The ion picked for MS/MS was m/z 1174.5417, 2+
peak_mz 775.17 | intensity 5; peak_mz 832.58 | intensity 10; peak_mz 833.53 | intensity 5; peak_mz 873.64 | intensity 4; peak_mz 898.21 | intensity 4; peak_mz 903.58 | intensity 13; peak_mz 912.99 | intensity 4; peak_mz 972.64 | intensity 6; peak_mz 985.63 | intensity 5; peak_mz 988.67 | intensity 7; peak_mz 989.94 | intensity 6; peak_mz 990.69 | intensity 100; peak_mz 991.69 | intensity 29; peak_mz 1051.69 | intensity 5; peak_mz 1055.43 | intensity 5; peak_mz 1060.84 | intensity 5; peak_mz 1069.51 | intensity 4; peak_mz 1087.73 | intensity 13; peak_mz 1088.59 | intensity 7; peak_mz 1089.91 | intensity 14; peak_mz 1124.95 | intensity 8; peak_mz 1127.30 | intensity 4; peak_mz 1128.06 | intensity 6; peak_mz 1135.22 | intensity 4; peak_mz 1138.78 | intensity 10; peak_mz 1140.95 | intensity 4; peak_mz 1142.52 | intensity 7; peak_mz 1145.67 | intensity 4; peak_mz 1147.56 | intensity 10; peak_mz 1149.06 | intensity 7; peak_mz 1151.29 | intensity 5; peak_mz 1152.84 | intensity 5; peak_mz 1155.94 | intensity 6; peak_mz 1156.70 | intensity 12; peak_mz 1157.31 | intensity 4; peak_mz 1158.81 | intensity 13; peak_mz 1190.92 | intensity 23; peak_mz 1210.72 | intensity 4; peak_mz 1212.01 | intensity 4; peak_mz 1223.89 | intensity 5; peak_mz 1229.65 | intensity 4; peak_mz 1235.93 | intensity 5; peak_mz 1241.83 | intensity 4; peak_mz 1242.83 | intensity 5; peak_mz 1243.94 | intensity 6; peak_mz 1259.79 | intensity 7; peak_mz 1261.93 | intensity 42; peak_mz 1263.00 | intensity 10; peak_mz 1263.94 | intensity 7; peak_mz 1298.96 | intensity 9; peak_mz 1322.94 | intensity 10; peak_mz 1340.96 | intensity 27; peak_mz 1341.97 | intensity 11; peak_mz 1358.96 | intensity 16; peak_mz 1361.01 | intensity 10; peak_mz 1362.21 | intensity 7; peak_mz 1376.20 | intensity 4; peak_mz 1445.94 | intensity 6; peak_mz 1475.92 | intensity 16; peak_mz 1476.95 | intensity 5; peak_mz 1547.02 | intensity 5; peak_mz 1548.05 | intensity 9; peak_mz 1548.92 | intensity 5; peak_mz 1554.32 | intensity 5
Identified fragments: {"y8": 832.58, "y9": 903.58, "y10": 990.69, "y11": 1089.91, "y12": 1190.92, "y13": 1261.93, "y14": 1361.01, "y15": 1475.92, "y16": 1547.02, "b8": 873.64, "b9": 988.67, "b10": 1087.73, "b11": 1158.81, "b12": 1259.79, "b13": 1358.96, "b14": 1445.94, "y10-H2O": 972.64, "y13-H2O": 1243.94, "b12-H2O": 1241.83, "b13-H2O": 1340.96, "y8 isotope": 833.53, "y10 isotope": 991.69, "b10 isotope": 1088.59, "y13 isotope": 1263.00, "b13-H2O isotope": 1341.97, "y14 isotope": 1362.21, "y15 isotope": 1476.95}
Best candidate: EVEDSELADVATVSAGNNDEVGK (prob. 0.99)
Modifications: none
Elemental formula: C95H154N26O43
Error: +1.1 ppm
Matched intensity: 66%
Bond coverage: 9 of 22
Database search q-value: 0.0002
Stretches of unproven order: E1-L7, G16-K23

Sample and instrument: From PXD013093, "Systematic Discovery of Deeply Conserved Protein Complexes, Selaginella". Sample: Selaginella moellendorffii. Sample details: run type: fraction series; material: green tissue; extract: native protein extract, size exclusion chromatography; fraction: SEC fraction 05. Proteins were subjected to digestion with trypsin. Mass spectrometer: Orbitrap Fusion Lumos. Fragment masses are of low resolution, good to about 0.5 m/z.